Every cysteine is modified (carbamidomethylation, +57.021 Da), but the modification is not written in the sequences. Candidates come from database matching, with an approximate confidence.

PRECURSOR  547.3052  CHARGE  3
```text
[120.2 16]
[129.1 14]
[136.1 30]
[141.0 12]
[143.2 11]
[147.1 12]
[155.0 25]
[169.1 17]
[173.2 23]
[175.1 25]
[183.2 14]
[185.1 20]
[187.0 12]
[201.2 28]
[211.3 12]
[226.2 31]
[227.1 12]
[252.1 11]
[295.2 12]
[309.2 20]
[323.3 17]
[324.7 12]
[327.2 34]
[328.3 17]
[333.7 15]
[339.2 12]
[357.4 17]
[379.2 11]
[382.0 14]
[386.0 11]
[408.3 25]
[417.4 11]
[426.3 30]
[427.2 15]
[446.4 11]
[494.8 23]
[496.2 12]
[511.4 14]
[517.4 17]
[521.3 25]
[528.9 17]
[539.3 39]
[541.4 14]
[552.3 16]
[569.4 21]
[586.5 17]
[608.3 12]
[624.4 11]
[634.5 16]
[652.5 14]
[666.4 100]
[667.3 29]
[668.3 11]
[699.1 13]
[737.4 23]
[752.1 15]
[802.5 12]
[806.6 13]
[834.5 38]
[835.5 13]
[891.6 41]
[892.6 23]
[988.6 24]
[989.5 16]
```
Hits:
1) PQTVILPGPAPW[+3.9949]GFR	90%
Modified residues: oxidation to kynurenine on W12
Chemical formula: C78H118N20O19
Calculated mass: 1638.8882 Da
Precursor mass error: +3.4 ppm
Share of listed intensity explained: 58%
From protein: PDZ and LIM domain protein 3 (PDLIM3, Q53GG5)
Taxon: Homo sapiens
Precursor neutral mass: 1638.894 Da
Annotation:
```text
[120.2 16] immonium F
[129.1 14] unassigned
[136.1 30] unassigned
[141.0 12] unassigned
[143.2 11] unassigned
[147.1 12] unassigned
[155.0 25] unassigned
[169.1 17] unassigned
[173.2 23] unassigned
[175.1 25] y1
[183.2 14] unassigned
[185.1 20] unassigned
[187.0 12] unassigned
[201.2 28] unassigned
[211.3 12] unassigned
[226.2 31] b2
[227.1 12] unassigned
[252.1 11] unassigned
[295.2 12] unassigned
[309.2 20] b3-H2O
[323.3 17] unassigned
[324.7 12] unassigned
[327.2 34] b3
[328.3 17] unassigned
[333.7 15] y5++
[339.2 12] unassigned
[357.4 17] unassigned
[379.2 11] y3
[382.0 14] unassigned
[386.0 11] unassigned
[408.3 25] b4-H2O
[417.4 11] unassigned
[426.3 30] b4
[427.2 15] unassigned
[446.4 11] y8++
[494.8 23] y9++
[496.2 12] unassigned
[511.4 14] a5
[517.4 17] unassigned
[521.3 25] b5-H2O
[528.9 17] unassigned
[539.3 39] b5
[541.4 14] parent-H2O+++
[552.3 16] y4-NH3
[569.4 21] y4
[586.5 17] unassigned
[608.3 12] unassigned
[624.4 11] unassigned
[634.5 16] b6-H2O
[652.5 14] b6
[666.4 100] y5
[667.3 29] y5 isotope
[668.3 11] unassigned
[699.1 13] unassigned
[737.4 23] y6
[752.1 15] unassigned
[802.5 12] unassigned
[806.6 13] b8
[834.5 38] y7
[835.5 13] y7 isotope
[891.6 41] y8
[892.6 23] y8 isotope
[988.6 24] y9
[989.5 16] y9 isotope
```

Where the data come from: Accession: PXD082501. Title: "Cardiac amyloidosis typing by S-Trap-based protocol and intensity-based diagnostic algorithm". Organism: Homo sapiens. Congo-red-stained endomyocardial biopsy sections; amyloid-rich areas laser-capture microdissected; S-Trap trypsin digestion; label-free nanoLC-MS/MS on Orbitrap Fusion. Sample conditions: material: endomyocardial biopsy, amyloid-rich microdissected area; clinical group: cardiac amyloidosis; extract: S-Trap tryptic digest. The protease used was trypsin. For these measurements the instrument was Orbitrap Fusion and fragmentation was done by HCD. Fragment tolerance: 0.5 m/z.